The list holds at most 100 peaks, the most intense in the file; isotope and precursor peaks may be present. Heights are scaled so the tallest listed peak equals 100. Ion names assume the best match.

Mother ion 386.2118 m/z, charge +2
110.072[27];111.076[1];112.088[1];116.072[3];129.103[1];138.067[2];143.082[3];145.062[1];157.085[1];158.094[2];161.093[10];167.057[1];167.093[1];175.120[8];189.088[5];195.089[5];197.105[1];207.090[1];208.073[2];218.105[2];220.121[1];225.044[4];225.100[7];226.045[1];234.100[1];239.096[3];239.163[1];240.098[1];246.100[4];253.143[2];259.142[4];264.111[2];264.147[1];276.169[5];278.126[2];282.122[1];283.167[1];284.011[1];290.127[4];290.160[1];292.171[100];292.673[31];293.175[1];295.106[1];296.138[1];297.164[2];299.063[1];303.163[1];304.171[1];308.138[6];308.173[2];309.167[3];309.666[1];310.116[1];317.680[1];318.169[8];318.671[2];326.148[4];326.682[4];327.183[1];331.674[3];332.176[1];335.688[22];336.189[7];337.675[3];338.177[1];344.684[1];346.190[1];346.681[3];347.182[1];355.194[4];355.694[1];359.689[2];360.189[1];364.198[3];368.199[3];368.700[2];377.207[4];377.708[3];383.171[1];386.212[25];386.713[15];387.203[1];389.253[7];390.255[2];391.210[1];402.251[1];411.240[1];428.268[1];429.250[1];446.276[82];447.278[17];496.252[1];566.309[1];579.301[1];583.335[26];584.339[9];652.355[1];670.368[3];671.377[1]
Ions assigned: 175.12 (y1) | 276.17 (y2) | 389.25 (y3) | 446.28 (y4) | 583.34 (y5) | 292.17 (y5²⁺) | 670.37 (y6) | 335.69 (y6²⁺) | 189.09 (b2) | 326.15 (b3) | 383.17 (b4) | 496.25 (b5) | 158.09 (y1-NH3) | 259.14 (y2-NH3) | 428.27 (y4-H2O) | 429.25 (y4-NH3) | 566.31 (y5-NH3) | 283.17 (y5-H2O²⁺) | 652.36 (y6-H2O) | 326.68 (y6-H2O²⁺) | 308.14 (b3-H2O) | 161.09 (a2) | 377.21 (prec-H2O²⁺) | 386.21 (prec²⁺) | 167.09 (internal HG-CO) | 195.09 (internal HG) | 197.11 (internal SH-CO) | 207.09 (internal SH-H2O) | 225.10 (internal SH) | 264.11 (internal SHG-H2O) | 282.12 (internal SHG) | 308.17 (internal HGI) | 110.07 (imm(H)) | 112.09 (imm(R-NH3)) | 111.08 (imm(H) 13C) | 292.67 (y5²⁺ 13C) | 293.18 (y5²⁺ 13C2) | 327.18 (y6-H2O²⁺ 13C) | 336.19 (y6²⁺ 13C) | 377.71 (prec-H2O²⁺ 13C) | 386.71 (prec²⁺ 13C) | 390.26 (y3 13C) | 447.28 (y4 13C) | 584.34 (y5 13C) | 671.38 (y6 13C)
Leading candidate: TSHGITR
Certainty: confident, 99%
Calculated monoisotopic mass: 770.4035 Da
Explained intensity: 83%
Bond coverage: 6 of 6
Order taken from the database: none

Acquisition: Taxon: Homo sapiens. How were the ions fragmented? By HCD.